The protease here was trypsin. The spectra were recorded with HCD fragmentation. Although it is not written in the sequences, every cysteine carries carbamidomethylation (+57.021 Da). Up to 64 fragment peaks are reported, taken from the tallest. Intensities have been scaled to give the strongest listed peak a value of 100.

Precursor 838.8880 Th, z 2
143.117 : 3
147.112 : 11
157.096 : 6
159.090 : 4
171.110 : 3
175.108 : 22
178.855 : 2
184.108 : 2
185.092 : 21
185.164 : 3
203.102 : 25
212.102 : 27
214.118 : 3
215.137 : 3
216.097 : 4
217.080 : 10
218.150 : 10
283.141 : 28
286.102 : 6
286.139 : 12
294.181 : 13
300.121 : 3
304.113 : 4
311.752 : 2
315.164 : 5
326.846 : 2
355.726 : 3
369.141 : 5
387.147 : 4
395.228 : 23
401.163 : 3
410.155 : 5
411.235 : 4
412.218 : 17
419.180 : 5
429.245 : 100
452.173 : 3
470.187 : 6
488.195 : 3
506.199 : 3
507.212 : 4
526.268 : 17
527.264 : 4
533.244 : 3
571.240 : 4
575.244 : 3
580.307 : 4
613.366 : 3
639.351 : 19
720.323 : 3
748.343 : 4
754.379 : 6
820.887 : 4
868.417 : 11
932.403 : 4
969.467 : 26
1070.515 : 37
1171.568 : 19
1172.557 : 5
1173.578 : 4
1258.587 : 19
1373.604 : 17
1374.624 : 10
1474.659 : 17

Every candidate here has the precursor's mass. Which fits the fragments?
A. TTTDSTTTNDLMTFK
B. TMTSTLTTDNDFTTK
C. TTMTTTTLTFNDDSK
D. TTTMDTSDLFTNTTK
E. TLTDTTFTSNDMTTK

(A)
The number of matched b and y ions is 16 for A, 1 for B, 3 for C, 4 for D and 2 for E.

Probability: 99%
Assigned peaks:
y1+	147.11
y2+	294.18
y3+	395.23
y4+	526.27
y5+	639.35
y6+	754.38
y7+	868.42
y8+	969.47
y9+	1070.52
y10+	1171.57
y11+	1258.59
y12+	1373.60
y13+	1474.66
b2+	203.10
b4+	419.18
b5+	506.20
b2-H2O+	185.09
b3-H2O+	286.14
b4-H2O+	401.16
b5-H2O+	488.20
a2+	175.11
internal TN	216.10
internal TD	217.08
internal TDS-H2O	286.10
internal TDS	304.11